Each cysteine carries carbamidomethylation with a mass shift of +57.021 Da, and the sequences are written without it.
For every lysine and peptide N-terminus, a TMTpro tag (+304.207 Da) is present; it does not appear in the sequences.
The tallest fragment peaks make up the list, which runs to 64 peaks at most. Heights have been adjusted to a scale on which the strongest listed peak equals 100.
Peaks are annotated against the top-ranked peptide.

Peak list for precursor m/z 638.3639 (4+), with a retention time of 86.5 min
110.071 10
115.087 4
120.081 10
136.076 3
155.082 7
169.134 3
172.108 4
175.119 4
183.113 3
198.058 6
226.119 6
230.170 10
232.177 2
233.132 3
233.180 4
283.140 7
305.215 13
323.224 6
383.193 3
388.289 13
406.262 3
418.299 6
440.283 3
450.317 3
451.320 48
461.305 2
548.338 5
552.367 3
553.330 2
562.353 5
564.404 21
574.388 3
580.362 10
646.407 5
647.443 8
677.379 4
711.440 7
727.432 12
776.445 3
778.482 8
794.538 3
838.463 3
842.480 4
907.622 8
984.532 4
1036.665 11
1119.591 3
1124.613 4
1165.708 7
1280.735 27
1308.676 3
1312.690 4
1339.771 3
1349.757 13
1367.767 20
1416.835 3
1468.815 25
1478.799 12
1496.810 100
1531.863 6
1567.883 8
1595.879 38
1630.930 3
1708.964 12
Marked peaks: 451.320 = y1+ +K, 564.404 = y2+ +I, 711.440 = y3+ +M(+15.99), 842.480 = y4+ +M, 794.538 = b2+ +GK, 907.622 = b3+ +I, 1036.665 = b4+ +E, 1165.708 = b5+ +E, 1280.735 = b6+ +D, 1367.767 = b7+ +S, 1496.810 = b8+ +E, 1595.879 = b9+ +V, 1708.964 = b10+ +L, 647.443 = y3-CH4SO+, 778.482 = y4-CH4SO+, 1349.757 = b7-H2O+, 1478.799 = b8-H2O+, 1339.771 = a7+, 1468.815 = a8+, 1567.883 = a9+, 305.215 = cleaved tag
Putative IDs: {"GKIEEDSEVLMM(+15.99)IK": "95%"}
Modified residues: oxidation on M12
Chemical formula: C93[13C]21H195N19[15N]6O34S2
Calculated monoisotopic mass: 2549.4266 Da
Precursor mass error: -0.1 ppm
Bond coverage: 12 of 13
Species: Rattus norvegicus
Precursor neutral mass: 2549.426 Da

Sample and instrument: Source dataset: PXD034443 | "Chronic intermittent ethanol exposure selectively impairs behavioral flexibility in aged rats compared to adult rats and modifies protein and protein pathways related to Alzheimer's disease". The analysed material came from Rattus norvegicus. Sample conditions: material: hippocampus; time: young adult (8 weeks old at start); tmt mix: ethanol gavage and water gavage rats; fraction: 1. Proteolysis was carried out with trypsin. Run on Q Exactive HF.